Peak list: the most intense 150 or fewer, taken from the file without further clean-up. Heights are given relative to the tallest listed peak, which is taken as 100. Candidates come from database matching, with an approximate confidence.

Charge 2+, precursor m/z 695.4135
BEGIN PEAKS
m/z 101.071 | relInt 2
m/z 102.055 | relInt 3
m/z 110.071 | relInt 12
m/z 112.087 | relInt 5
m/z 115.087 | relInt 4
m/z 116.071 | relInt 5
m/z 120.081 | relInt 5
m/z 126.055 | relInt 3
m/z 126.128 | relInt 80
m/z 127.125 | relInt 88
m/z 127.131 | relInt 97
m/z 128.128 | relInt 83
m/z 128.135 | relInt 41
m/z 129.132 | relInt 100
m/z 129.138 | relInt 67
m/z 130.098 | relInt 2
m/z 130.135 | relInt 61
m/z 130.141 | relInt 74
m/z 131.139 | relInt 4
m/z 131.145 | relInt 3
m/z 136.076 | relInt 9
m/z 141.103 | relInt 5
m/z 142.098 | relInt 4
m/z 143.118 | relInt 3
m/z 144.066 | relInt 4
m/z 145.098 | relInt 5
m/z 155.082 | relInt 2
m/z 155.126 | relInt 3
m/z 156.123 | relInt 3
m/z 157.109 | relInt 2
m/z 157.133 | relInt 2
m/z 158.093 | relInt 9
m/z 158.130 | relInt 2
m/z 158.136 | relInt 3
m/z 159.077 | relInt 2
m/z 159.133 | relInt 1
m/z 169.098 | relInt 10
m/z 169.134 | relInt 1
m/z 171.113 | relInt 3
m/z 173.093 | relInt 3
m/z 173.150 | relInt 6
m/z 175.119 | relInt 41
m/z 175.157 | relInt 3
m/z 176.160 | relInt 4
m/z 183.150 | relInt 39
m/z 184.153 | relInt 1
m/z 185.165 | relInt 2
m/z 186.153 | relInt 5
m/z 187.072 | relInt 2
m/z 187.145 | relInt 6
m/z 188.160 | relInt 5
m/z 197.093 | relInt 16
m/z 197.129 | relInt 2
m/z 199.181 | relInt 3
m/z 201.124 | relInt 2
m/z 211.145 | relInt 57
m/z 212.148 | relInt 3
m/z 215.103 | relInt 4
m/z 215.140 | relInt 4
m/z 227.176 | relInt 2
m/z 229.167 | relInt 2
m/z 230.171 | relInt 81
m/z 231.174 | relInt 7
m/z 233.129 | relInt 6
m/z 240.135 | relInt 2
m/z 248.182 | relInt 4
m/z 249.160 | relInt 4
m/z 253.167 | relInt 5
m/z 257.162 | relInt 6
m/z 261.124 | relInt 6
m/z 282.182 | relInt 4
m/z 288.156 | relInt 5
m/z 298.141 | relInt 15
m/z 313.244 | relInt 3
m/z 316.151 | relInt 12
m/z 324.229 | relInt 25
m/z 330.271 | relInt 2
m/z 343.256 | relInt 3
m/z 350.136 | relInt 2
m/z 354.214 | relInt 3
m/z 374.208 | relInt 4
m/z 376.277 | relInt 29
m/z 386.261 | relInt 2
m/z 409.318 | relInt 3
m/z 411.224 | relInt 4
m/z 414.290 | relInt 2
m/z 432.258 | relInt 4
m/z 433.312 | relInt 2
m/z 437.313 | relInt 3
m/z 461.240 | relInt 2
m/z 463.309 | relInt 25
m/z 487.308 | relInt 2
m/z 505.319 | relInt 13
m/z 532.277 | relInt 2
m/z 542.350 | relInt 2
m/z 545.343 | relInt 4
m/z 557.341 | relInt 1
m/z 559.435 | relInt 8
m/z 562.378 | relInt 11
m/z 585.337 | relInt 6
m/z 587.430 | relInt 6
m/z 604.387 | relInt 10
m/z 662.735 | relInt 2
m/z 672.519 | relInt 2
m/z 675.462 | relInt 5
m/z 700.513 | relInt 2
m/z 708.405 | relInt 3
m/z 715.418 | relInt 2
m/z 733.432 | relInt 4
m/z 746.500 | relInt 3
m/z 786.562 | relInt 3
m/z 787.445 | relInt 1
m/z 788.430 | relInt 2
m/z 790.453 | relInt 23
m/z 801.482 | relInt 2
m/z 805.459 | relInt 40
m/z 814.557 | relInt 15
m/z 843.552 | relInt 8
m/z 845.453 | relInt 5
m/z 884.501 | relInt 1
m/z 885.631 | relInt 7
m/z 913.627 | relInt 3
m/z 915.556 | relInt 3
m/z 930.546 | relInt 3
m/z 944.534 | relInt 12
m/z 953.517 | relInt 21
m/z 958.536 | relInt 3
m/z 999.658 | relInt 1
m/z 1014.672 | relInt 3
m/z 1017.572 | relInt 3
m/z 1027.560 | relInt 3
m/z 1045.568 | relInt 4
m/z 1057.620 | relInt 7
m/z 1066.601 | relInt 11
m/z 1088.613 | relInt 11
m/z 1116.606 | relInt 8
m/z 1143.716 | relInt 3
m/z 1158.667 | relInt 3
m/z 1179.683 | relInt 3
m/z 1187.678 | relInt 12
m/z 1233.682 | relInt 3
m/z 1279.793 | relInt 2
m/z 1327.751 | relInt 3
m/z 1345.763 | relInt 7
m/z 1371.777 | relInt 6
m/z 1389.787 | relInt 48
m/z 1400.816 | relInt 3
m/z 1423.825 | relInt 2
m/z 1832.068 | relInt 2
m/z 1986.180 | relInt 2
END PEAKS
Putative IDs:
1) IPILYGEVEK[TMT6plex] | high
Formula: C63[13C]4H109N12[15N]O18
Matched intensity: 62%
Cleavages seen: 8 of 9
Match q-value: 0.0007
Source protein: Methionine adenosyltransferase 2 subunit beta (MAT2B, Q9NZL9)
Location: 182-191
Species: Homo sapiens
Precursor neutral mass: 1388.812 Da
Residues whose order the peaks leave open: I1-P2
Fragment ions: 102.06 = Imm-E; 126.13 = reporter; 127.13 = reporter; 127.13 = reporter; 128.13 = reporter; 128.14 = reporter; 129.13 = reporter; 129.14 = reporter; 130.14 = reporter; 130.14 = reporter; 131.14 = reporter; 131.15 = reporter; 136.08 = Imm-Y; 183.15 = a2; 184.15 = a2 iso1; 211.15 = b2; 212.15 = b2 iso1; 230.17 = tag ion; 231.17 = tag ion iso1; 324.23 = b3; 350.14 = YGE internal; 376.28 = y1; 409.32 = a4; 437.31 = b4; 487.31 = y2-H2O; 505.32 = y2; 604.39 = y3; 715.42 = y4-H2O; 733.43 = y4; 790.45 = y5; 953.52 = y6; 1066.60 = y7; 1179.68 = y8

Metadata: The sample under study is from Homo sapiens. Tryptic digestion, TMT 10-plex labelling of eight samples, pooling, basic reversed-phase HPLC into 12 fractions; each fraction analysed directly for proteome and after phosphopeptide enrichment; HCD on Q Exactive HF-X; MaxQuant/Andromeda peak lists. Sample conditions: strain: iPSC line with NKX2-1 GFP and SFTPC tdTomato reporters; material: iPSC-derived alveolar epithelial type 2 cells; genotype: doxycycline-inducible KRAS G12D in AAVS1; extract: whole proteome; tmt mix: doxycycline vs vehicle. The proteins were cleaved with trypsin. Spectra were acquired on Q Exactive HF-X. These are deconvoluted peaks, so an ion of higher charge, the precursor included, can appear at its 1+ m/z.